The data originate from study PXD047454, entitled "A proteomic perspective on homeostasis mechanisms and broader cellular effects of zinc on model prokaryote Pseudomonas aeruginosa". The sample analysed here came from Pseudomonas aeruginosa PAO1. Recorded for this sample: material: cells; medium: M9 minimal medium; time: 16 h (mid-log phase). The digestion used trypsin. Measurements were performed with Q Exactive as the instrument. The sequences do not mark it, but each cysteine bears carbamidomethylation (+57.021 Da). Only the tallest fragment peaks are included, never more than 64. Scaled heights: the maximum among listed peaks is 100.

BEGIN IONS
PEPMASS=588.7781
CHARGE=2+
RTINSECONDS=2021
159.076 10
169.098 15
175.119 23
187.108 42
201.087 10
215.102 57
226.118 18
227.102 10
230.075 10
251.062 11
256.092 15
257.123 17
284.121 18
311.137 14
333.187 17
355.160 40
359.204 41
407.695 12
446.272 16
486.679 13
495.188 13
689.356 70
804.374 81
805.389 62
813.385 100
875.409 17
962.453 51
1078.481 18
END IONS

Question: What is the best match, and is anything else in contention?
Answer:
  VDSADGGEISAR [very strong]

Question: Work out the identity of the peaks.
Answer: int(SA) at 159.076; y1 at 175.119; a2 at 187.108; b2 at 215.102; int(DGG) at 230.075; b3-18 at 284.121; y3 at 333.187; b4-18 at 355.160; y4 at 446.272; y7 at 689.356; y10 at 962.453